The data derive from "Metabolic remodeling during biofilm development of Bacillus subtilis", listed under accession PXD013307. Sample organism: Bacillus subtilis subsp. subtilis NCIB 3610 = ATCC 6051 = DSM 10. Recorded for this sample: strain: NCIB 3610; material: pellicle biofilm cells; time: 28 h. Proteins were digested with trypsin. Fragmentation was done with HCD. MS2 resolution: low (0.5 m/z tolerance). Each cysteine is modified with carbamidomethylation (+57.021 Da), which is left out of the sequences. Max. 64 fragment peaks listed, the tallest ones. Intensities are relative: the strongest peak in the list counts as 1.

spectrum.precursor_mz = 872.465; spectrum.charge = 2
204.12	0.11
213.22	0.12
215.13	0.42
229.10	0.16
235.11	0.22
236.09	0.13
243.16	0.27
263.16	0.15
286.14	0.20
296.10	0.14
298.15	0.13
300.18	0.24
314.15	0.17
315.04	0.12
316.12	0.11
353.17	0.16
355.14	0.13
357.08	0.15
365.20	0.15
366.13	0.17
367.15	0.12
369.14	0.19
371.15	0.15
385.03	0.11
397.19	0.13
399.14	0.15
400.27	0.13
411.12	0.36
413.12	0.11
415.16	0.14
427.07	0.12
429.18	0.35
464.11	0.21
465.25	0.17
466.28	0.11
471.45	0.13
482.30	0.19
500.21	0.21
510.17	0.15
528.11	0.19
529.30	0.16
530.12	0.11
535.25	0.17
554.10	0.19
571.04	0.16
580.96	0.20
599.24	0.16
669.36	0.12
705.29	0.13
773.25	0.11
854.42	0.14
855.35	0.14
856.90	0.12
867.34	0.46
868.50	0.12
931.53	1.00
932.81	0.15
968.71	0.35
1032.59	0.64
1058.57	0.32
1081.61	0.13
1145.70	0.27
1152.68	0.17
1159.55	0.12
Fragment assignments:
- y4, 464.11
- y5, 535.25
- y7, 705.29
- y9, 931.53
- y10, 1032.59
- y11, 1145.70
- b2, 243.16
- b3, 314.15
- b4, 429.18
- b5, 528.11
- b6, 599.24
- b3-H2O, 296.10
- b4-H2O, 411.12
- b5-H2O, 510.17
- a2, 215.13
- a3, 286.14
- a5, 500.21
Putative IDs:
1) ELADVALTPEGLAGM(ox)IK (very high)
Modified residues: oxidation on M15 | Molecular formula: C76H130N18O26S | Matched intensity: 40% | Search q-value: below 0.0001 | From protein: Aspartyl/glutamyl-tRNA(Asn/Gln) amidotransferase subunit B (gatB, O30509) | Organism: Bacillus subtilis | Observed mass: 1742.915 Da | Order not fixed by the main ion series: E1-L2, P9-E10, G11-L12, G14-K17